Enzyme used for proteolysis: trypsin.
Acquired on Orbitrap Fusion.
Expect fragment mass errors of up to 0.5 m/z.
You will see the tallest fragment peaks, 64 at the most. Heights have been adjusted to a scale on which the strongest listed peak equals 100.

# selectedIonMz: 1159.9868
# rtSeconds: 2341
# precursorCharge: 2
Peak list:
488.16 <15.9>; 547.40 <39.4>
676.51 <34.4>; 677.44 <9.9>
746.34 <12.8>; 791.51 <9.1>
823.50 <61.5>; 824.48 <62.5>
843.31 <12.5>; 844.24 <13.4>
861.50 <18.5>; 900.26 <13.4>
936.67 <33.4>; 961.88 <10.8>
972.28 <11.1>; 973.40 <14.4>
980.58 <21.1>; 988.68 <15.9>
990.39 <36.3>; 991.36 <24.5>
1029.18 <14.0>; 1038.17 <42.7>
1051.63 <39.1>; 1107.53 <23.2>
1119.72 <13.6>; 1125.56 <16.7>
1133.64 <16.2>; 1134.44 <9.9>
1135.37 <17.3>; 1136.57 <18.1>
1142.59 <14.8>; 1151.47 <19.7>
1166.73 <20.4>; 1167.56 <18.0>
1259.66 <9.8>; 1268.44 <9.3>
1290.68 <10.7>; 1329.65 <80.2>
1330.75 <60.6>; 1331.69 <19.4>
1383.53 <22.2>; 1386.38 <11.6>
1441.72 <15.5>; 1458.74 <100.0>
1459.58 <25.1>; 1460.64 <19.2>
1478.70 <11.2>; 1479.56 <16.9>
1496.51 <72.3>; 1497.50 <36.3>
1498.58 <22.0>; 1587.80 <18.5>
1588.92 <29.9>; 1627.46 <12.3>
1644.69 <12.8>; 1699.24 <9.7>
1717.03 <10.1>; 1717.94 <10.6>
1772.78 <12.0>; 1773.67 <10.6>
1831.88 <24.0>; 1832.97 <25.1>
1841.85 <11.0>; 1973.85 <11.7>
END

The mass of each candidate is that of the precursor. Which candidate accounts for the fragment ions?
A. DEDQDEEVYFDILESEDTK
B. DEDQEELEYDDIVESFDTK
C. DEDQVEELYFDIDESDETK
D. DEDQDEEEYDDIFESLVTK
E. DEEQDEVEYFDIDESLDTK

D (DEDQDEEEYDDIFESLVTK).

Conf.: 99%
Peak assignments: 488.16 (b(4)+); 547.40 (y(5)+); 676.51 (y(6)+); 677.44 (y(6)+ isotope); 823.50 (y(7)+); 843.31 (b(7)-H2O+); 844.24 (b(7)-NH3+); 936.67 (y(8)+); 972.28 (b(8)-H2O+); 973.40 (b(8)-NH3+); 980.58 (y(16)++); 990.39 (b(8)+); 991.36 (b(8)+ isotope); 1029.18 (y(17)-H2O++); 1038.17 (y(17)++); 1051.63 (y(9)+); 1135.37 (b(9)-H2O+); 1166.73 (y(10)+); 1167.56 (y(10)+ isotope); 1268.44 (b(10)+); 1329.65 (y(11)+); 1330.75 (y(11)+ isotope); 1383.53 (b(11)+); 1441.72 (y(12)-NH3+); 1458.74 (y(12)+); 1459.58 (y(12)+ isotope); 1479.56 (b(12)-NH3+); 1496.51 (b(12)+); 1497.50 (b(12)+ isotope); 1587.80 (y(13)+); 1772.78 (b(14)+); 1773.67 (b(14)+ isotope); 1831.88 (y(15)+); 1832.97 (y(15)+ isotope)